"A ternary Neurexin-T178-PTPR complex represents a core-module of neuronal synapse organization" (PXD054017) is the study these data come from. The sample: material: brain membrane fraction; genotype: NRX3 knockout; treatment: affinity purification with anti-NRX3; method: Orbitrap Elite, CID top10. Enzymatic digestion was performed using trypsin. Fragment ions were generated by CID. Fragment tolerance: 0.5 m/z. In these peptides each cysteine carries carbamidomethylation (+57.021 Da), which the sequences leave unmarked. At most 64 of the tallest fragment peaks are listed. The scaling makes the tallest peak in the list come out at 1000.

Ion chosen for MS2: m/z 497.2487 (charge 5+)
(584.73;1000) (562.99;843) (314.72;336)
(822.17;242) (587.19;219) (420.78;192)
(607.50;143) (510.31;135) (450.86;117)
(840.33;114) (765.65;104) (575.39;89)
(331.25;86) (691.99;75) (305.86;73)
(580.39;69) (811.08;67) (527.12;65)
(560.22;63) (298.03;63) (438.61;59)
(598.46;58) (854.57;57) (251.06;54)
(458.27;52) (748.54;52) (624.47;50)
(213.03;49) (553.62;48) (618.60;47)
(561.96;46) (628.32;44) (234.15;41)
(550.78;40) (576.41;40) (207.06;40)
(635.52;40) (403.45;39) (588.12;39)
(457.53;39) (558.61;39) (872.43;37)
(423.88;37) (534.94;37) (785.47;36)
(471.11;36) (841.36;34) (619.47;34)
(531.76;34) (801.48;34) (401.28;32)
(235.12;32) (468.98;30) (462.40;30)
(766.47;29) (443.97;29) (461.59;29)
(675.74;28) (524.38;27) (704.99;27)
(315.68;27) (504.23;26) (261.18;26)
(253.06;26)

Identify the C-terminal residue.
Residue: lysine (K).

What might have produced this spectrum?
1) FSLRGEDVDLHLFLPDCHPSK 0.99

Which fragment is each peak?
234.15 [y2] | 331.25 [y3] | 628.32 [y5] | 314.72 [y5^2] | 840.33 [y7] | 420.78 [y7^2] | 607.50 [y10^2] | 450.86 [y11^3] | 504.23 [b4] | 510.31 [b9^2] | 765.65 [b13^2] | 822.17 [b14^2] | 841.36 [y7 13C]

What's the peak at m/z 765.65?
It is b13^2 at m/z 765.65: the first 13 residues (FSLRGEDVDLHLF), charge 2+.